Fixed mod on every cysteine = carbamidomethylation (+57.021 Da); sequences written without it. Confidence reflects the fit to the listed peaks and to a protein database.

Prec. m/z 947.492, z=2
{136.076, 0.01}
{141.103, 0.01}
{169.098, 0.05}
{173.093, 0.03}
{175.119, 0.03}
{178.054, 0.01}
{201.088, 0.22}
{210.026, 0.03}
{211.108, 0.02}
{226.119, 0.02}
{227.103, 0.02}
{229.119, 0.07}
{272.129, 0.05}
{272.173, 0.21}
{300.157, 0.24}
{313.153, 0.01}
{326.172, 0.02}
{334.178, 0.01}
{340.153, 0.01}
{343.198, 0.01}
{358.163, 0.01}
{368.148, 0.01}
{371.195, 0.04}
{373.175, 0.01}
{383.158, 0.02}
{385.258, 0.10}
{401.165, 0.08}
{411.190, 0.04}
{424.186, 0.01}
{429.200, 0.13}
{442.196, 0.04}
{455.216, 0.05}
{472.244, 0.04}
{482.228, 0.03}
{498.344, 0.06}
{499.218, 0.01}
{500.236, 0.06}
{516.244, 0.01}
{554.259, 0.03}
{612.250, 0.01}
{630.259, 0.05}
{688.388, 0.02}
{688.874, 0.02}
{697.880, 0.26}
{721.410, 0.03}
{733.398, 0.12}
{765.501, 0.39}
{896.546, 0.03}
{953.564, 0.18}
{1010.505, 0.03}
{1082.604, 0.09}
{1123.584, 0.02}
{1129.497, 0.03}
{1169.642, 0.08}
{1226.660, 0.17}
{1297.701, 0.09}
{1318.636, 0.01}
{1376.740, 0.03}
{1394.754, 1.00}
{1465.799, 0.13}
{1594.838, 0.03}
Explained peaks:
141.103  AP-CO internal
169.098  AP internal
173.093  a2
175.119  y1
201.088  b2
211.108  EV-H2O internal
226.119  PAG internal
229.119  EV internal
272.173  y2
300.157  b3
313.153  PAGS internal
340.153  EVE-H2O internal
358.163  EVE internal
385.258  y3
411.190  b4-H2O
429.200  b4
442.196  PAGSE internal
472.244  a5
482.228  b5-H2O
498.344  y4
499.218  PAGSEG internal
500.236  b5
688.874  y14-H2O^2
697.880  y14^2
733.398  y15^2
765.501  y7
896.546  y8
953.564  y9
1082.604  y10
1129.497  b12
1169.642  y11
1226.660  y12
1297.701  y13
1376.740  y14-H2O
1394.754  y14
1465.799  y15
1594.838  y16
Best hit: AEVEAPAGSEGMPGIIIPR
Est. probability: 99%
Other possibilities: none in contention
Mods: none
Calculated monoisotopic mass: 1892.9666 Da
Bonds covered: 15 of 18
Observed mass: 1892.969 Da

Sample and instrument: Enzyme: trypsin. Instrument: Q Exactive.